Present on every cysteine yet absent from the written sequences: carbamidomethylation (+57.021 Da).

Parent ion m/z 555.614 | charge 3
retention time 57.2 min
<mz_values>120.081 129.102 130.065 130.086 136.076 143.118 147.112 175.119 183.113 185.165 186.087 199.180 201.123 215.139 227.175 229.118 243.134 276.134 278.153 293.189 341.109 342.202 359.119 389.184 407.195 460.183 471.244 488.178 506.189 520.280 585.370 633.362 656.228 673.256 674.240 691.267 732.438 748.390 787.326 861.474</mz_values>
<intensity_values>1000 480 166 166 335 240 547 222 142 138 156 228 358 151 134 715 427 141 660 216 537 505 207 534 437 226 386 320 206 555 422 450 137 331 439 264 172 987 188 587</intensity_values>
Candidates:
- EDNFQGIIDLIEMK (confidence 99%)
Modifications: none
Chemical formula: C73H117N17O25S
Theoretical neutral mass: 1663.8127 Da
Share of listed intensity explained: 83%
Bond coverage: 10 of 13
Protein match: Elongation factor G (fusA, A3DIZ9)
Residues: 169-182
Protein's organism: Acetivibrio thermocellus
Precursor neutral mass: 1663.820 Da
Order not shown by the fragments: E1-N3, Q5-G6
Ions assigned: immonium F (120.081), y1-H2O (129.102), y1-NH3 (130.086), y1 (147.112), int(QG) (186.087), int(II-CO) (199.180), int(ID-CO) (201.123), int(IE-CO) (215.139), int(II) (227.175), int(ID) (229.118), int(IE) (243.134), int(FQ) (276.134), y2 (278.153), b3-H2O (341.109), int(IID) (342.202), b3 (359.119), y3-H2O (389.184), y3 (407.195), int(DLIE) (471.244), b4-H2O (488.178), b4 (506.189), y4 (520.280), y5 (633.362), b6-H2O (673.256), b6-NH3 (674.240), b6 (691.267), y6 (748.390), b7-NH3 (787.326), y7 (861.474)

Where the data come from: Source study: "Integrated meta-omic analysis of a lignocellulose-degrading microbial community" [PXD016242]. Proteolysis was carried out with trypsin. Setup: Q Exactive, HCD.